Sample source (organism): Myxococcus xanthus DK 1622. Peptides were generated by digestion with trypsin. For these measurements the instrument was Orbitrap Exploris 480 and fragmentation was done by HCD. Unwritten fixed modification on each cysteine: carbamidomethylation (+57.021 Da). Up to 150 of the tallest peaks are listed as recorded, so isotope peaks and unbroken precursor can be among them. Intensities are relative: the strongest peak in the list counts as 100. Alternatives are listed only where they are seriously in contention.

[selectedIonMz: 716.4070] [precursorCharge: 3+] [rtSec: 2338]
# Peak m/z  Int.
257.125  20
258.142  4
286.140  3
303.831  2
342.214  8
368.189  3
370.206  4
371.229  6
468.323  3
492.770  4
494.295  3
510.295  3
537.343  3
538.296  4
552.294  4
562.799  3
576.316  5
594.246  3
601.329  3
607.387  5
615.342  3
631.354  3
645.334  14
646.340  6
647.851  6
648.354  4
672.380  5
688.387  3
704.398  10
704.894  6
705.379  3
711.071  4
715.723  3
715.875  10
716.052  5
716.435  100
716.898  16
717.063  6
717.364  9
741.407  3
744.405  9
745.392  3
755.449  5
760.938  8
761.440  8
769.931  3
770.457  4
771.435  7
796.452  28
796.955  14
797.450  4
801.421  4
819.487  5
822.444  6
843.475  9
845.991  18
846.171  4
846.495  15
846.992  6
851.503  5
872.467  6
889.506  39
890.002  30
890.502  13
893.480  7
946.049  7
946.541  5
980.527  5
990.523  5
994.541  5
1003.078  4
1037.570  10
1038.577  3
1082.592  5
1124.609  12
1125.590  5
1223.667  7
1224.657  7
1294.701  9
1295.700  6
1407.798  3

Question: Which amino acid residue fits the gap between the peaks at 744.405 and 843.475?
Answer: The separation is 99.070, consistent with valine (V) at residue mass 99.068.

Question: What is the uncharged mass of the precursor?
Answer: Take the m/z, subtract 1.00728, multiply what remains by 3, and you get 2146.199 Da.

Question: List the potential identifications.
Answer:
1. AANLSVAIIAVSGHVVPEMLR [99%]

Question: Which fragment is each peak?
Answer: 645.334 is y5, 744.405 is y6 +V, 843.475 is y7 +V, 980.527 is y8 +H, 1037.570 is y9 +G, 1124.609 is y10 +S, 562.799 is y10²⁺, 1223.667 is y11 +V, 1294.701 is y12 +A, 647.851 is y12²⁺, 1407.798 is y13 +I, 704.398 is y13²⁺, 760.938 is y14²⁺ +I, 796.452 is y15²⁺ +A, 845.991 is y16²⁺ +V, 889.506 is y17²⁺ +S, 946.049 is y18²⁺ +L, 1003.078 is y19²⁺ +N, 257.125 is b3 +AAN, 370.206 is b4 +L, 994.541 is y19-NH3²⁺, 538.296 is b6-H2O, 342.214 is a4, 371.229 is int LSVA, 646.340 is y5 M+1, 648.354 is y12²⁺ M+1, 704.894 is y13²⁺ M+1, 761.440 is y14²⁺ M+1, 796.955 is y15²⁺ M+1, 797.450 is y15²⁺ M+2, 846.495 is y16²⁺ M+1, 846.992 is y16²⁺ M+2, 890.002 is y17²⁺ M+1, 890.502 is y17²⁺ M+2, 1038.577 is y9 M+1, 1295.700 is y12 M+1